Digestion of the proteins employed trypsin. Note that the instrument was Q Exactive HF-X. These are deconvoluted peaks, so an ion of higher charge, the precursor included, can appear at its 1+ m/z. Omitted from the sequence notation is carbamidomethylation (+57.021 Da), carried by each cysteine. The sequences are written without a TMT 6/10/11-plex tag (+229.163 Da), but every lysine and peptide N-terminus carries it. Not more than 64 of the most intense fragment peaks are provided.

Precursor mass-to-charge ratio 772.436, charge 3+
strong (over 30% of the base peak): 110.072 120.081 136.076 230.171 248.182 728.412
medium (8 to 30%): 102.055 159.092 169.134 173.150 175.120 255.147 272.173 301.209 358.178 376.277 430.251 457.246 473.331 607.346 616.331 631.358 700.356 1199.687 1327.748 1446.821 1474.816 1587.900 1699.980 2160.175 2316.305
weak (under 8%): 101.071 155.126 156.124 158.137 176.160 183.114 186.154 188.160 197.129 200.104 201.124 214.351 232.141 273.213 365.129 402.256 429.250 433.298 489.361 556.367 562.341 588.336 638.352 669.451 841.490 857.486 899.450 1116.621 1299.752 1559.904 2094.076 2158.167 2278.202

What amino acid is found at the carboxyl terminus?
The residue is arginine (R).

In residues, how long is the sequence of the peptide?
Number of residues: 15.

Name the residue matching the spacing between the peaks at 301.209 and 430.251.
Difference 129.042, in line with glutamate (E) (residue mass 129.043).

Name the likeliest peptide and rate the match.
AEWPKEQFIPPYVPR
ID confidence: 99%

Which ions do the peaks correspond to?
  230.171 whole tag
  120.081 imm(F)
  136.076 imm(Y)
  728.412 y6+
  1474.816 b8+
  430.251 b2+
  1327.748 b7+
  1446.821 a8+
  159.092 imm(W)
  175.120 y1+
  1587.900 b9+
  272.173 y2+
  255.147 y2-NH3+
  1699.980 y12+
  301.209 b1+
  358.178 int PPY
  616.331 b3+
  457.246 int PPYV
  102.055 imm(E)
  169.134 int VP-CO
  1199.687 b6+
  631.358 y5+
  101.071 imm(Q)
  197.129 int VP
  273.213 a1+
  1559.904 a9+
  1299.752 a7+
  588.336 a3+
  1116.621 y9+
  402.256 a2+
  841.490 y7+

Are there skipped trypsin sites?
Missed after K5; count 1.